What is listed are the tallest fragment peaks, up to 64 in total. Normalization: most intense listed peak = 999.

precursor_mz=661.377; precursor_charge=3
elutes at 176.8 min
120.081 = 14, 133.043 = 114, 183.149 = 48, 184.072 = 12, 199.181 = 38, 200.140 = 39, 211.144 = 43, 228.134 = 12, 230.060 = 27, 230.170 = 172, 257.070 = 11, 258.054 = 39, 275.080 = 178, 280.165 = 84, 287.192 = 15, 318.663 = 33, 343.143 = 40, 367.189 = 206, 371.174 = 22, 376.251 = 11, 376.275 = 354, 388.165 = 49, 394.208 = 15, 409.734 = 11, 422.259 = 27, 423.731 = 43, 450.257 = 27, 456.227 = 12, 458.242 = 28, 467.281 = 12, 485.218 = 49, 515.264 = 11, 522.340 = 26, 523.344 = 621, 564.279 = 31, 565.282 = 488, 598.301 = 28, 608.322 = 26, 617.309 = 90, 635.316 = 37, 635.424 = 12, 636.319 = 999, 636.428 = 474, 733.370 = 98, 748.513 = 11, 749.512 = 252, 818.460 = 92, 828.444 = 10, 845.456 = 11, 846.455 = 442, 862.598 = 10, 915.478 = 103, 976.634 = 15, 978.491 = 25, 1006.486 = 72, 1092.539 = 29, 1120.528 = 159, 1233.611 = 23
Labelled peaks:
ion	m/z
y1 +K(+229.16)	376.28
y2 +F	523.34
y3 +L	636.43
y4 +L	749.51
y5 +L	862.60
y6 +N	976.63
b1 +(+229.16)-G	287.19
b2 +Y	450.26
b3 +D	565.28
b4 +A	636.32
b5 +P	733.37
b6 +L	846.46
b7 +C(+57.02)	1006.49
b8 +N	1120.53
b9 +L	1233.61
b6-H2O	828.44
a2	422.26
a4	608.32
a6	818.46
a7	978.49
a8	1092.54
int PL-CO	183.15
int NL-CO	200.14
int PL	211.14
int NL	228.13
int C(+57.02)N	275.08
int PLC(+57.02)	371.17
int LC(+57.02)N	388.17
int PLC(+57.02)N	485.22
int PLC(+57.02)NL	598.30
immonium F	120.08
immonium C(cam)	133.04
cleaved tag	230.17
Peptide call: (+229.16)-GYDAPLC(+57.02)NLLLFK(+229.16)
Confidence in the match: 99%
Bond coverage: 12 of 12
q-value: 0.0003
Order not shown by the fragments: none

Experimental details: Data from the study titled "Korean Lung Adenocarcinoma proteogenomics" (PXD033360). In terms of species, the sample is from Homo sapiens. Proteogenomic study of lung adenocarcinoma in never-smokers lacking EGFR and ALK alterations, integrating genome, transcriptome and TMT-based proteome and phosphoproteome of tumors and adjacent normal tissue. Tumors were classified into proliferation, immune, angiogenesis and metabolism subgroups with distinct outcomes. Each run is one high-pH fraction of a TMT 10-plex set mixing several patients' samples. Sample conditions: material: lung tissue; clinical group: never-smoker lung adenocarcinoma without EGFR or ALK alteration; extract: tryptic peptides, high-pH reversed-phase fraction, global proteome; fraction: 22. Proteolytic enzyme: trypsin. Which instrument and fragmentation? Q Exactive and HCD.